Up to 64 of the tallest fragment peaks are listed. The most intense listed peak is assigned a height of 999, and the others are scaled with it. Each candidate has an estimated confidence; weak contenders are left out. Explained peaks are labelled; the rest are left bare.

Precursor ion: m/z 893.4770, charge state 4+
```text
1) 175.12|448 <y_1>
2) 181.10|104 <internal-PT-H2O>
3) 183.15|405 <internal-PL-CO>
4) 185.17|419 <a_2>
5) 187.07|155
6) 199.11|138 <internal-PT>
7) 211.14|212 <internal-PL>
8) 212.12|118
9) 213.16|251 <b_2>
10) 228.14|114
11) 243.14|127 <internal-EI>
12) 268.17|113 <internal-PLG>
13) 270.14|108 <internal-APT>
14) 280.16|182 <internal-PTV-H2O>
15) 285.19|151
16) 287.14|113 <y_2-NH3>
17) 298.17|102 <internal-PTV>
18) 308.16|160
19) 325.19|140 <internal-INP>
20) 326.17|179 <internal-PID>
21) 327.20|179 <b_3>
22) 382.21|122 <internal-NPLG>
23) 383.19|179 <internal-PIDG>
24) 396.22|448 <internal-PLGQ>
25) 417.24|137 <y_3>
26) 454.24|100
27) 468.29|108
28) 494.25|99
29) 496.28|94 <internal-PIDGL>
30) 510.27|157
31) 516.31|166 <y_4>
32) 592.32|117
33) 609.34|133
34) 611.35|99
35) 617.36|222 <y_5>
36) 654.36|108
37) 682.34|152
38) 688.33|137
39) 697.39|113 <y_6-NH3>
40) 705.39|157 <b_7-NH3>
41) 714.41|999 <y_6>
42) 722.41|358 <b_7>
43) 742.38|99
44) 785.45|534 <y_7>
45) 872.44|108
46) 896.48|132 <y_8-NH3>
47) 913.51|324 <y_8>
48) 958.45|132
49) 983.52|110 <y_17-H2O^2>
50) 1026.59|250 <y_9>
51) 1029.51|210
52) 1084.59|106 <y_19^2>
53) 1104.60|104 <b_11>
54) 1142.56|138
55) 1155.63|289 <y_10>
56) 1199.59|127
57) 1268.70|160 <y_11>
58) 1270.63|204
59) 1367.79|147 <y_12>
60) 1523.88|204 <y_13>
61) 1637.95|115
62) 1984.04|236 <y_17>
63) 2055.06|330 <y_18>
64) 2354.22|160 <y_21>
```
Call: VINPLGQPIDGLGEIASEEDRVLELQAPTVLER
Assignment confidence: 99%
Calculated mass: 3569.8941 Da
Intensity explained: 75%
Backbone bonds with an ion: 20 of 32
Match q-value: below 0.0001
Measured neutral mass: 3569.879 Da
Stretches of unproven order: V1-I2, P4-Q7, P8-G11, G13-E14, S17-D20, L31-E32

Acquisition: The specimen is from Corynebacterium glutamicum ATCC 13032. Sample conditions: strain: ATCC 13032; genotype: wild type; material: cells; medium: glucose minimal medium; time: late exponential phase; treatment: regular iron; dose: 36 µM iron. The protease here was trypsin. Measured on TripleTOF 6600.